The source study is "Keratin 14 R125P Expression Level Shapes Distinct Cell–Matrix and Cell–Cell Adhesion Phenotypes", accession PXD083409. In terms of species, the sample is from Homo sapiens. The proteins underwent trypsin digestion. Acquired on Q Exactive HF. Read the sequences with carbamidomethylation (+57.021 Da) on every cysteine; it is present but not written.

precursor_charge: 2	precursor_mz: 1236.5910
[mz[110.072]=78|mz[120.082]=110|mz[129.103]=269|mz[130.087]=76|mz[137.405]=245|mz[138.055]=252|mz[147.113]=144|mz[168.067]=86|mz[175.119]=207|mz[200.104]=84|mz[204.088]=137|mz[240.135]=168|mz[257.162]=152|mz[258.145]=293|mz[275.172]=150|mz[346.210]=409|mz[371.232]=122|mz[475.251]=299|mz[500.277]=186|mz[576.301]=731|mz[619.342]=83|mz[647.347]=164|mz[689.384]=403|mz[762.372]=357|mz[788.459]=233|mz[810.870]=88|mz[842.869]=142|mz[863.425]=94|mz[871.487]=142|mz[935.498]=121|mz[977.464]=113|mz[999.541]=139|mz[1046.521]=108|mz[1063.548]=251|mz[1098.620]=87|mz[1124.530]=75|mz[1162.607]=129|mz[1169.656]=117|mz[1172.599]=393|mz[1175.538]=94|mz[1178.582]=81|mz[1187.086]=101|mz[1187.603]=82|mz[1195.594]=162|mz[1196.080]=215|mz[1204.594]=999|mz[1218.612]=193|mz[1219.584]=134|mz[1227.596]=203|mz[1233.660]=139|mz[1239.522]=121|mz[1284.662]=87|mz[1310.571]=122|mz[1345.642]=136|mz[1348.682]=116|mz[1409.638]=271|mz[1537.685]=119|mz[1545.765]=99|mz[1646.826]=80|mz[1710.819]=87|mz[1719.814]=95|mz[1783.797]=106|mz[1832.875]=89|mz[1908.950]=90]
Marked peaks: {"y1": 147.113, "y2": 275.172, "y3": 346.210, "y4": 475.251, "y5": 576.301, "y6": 689.384, "y7": 788.459, "y8": 935.498, "y9": 1063.548, "y10": 1162.607, "y11": 1233.660, "y12": 1348.682, "y15": 1710.819, "b2": 258.145, "b3": 371.232, "b4": 500.277, "b5": 647.347, "b6": 762.372, "b7": 863.425, "b8": 977.464, "b10": 1239.522, "b11": 1310.571, "b12": 1409.638, "b13": 1537.685, "b14^2": 842.869, "b15": 1783.797, "y1-H2O": 129.103, "y1-NH3": 130.087, "y2-H2O": 257.162, "y9-NH3": 1046.521, "y10-CH4SO": 1098.620, "y11-CH4SO": 1169.656, "y14-CH4SO": 1545.765, "y15-CH4SO": 1646.826, "b2-H2O": 240.135, "b12-CH4SO": 1345.642, "b16-CH4SO": 1832.875, "prec-CH4SO^2": 1204.594, "prec-H2O^2": 1227.596, "internal AQ": 200.104, "immonium F": 120.082}
ID: KELEFDTNM(+15.99)DAVQM(+15.99)VITEAQK [99%]
Modifications: oxidation on M9 and oxidation on M14; Elemental formula: C104H170N26O39S2; Intensity explained: 72%; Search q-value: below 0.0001; Protein match: Laminin subunit gamma-2 (LAMC2, Q13753); Position in protein: 1063-1083; Organism: Homo sapiens; Order not fixed by the main ion series: K1-E2